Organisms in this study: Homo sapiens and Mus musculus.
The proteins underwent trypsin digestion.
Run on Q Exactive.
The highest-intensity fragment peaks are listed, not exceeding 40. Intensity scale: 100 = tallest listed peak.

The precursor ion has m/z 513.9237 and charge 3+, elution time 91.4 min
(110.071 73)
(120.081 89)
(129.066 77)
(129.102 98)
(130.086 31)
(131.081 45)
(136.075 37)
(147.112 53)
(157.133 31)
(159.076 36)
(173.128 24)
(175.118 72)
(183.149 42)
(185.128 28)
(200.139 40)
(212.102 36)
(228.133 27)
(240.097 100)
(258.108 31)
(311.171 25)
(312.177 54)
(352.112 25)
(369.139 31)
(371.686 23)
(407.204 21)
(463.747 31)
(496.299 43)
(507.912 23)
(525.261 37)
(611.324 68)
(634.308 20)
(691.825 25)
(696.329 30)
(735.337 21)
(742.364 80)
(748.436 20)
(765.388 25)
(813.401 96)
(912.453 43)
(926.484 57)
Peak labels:
| m/z | ion |
|---|---|
| 110.071 | imm(H) |
| 129.066 | internal-AG |
| 157.133 | internal-LA-CO |
| 175.118 | y1 |
| 185.128 | internal-LA |
| 228.133 | internal-AGV |
| 240.097 | b2-H2O |
| 258.108 | b2 |
| 312.177 | y2 |
| 369.139 | b3-H2O |
| 371.686 | y6++ |
| 407.204 | y7++ |
| 463.747 | y8++ |
| 496.299 | y4 |
| 611.324 | y5 |
| 742.364 | y6 |
| 813.401 | y7 |
| 926.484 | y8 |
Best candidate: EQEAGVLAMDALHR
Confidence in the match: 99%
Mods: none
Formula: C64H106N20O22S
Bond coverage: 8 of 13
Observed mass: 1538.749 Da
Order taken from the database: E1-Q2, E3-V6, A11-L12